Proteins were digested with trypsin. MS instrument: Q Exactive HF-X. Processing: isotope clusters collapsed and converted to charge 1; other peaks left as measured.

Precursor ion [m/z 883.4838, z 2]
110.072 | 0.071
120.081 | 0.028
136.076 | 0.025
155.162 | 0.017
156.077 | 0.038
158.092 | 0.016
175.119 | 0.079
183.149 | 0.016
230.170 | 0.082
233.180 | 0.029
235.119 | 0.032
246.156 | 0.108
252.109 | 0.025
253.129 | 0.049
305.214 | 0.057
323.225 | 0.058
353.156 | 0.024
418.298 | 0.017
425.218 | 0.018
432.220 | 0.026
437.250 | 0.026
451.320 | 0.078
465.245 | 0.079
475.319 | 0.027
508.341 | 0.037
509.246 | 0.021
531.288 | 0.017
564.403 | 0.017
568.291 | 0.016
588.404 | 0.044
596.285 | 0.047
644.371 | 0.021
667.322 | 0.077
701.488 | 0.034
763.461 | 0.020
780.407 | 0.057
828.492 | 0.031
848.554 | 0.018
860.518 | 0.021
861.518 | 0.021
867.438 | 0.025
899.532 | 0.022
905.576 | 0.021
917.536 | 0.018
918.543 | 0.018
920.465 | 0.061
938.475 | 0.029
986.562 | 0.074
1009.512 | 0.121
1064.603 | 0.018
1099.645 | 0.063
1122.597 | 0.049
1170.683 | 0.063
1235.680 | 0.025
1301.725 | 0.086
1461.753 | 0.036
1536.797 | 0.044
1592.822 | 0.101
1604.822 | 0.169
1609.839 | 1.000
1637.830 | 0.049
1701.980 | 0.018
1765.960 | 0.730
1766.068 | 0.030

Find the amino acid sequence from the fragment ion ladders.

For the precursor at m/z 883.4838 in charge state 2+, the neutral mass is 1764.953 Da.

y ladder, read from the C-terminal end, beginning with water plus a proton (19.018):
y1 175.119: +156.101 = R
y2 246.156: +71.037 = A
y(n) 432.220: +186.064 = a gap, perhaps W, or A + D, or E + G
y(n) 531.288: +99.068 = V
y(n) 644.371: +113.083 = L/I
y(n) 828.492: +184.121 = a gap, perhaps A + L/I
y(n) 899.532: +71.040 = A
y(n) 986.562: +87.030 = S
y(n) 1099.645: +113.083 = L/I
y(n) 1170.683: +71.038 = A
y(n) 1301.725: +131.042 = M
Interval from the last y ion to the full peptide (MH+): 464.24 = C(+57.02) with the terminal +304.21

b series from the N-terminal end, starting value H+ (1.007):
b1 465.245: +464.238 = C(+57.02) with the terminal +304.21
b2 596.285: +131.040 = M
b3 667.322: +71.037 = A
b4 780.407: +113.085 = L/I
b5 867.438: +87.031 = S
b6 938.475: +71.037 = A
b7 1009.512: +71.037 = A
b8 1122.597: +113.085 = L/I
b9 1235.680: +113.083 = L/I

Reading, N- to C-terminus: (+304.21)-C(+57.02)MALSAALLV(186.064 Da)AR (unresolved stretches are given as masses). L = Leu or Ile.

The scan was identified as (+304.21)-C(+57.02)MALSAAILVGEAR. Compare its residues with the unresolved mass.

186.064: GE, 186.064 by calculation
Calculated mass 1764.955 Da; observed 1764.953 Da.

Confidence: very high, 99%
Peak identities: [(158.09, "y1-NH3+"), (175.12, "y1+"), (246.16, "y2+"), (305.21, "intact tag"), (432.22, "y4+"), (437.25, "a1+"), (465.25, "b1+"), (531.29, "y5+"), (568.29, "a2+"), (596.29, "b2+"), (644.37, "y6+"), (667.32, "b3+"), (780.41, "b4+"), (828.49, "y8+"), (867.44, "b5+"), (899.53, "y9+"), (920.47, "b6-H2O+"), (938.48, "b6+"), (986.56, "y10+"), (1009.51, "b7+"), (1099.65, "y11+"), (1122.60, "b8+"), (1170.68, "y12+"), (1235.68, "b9+"), (1301.73, "y13+"), (1765.96, "parent+")]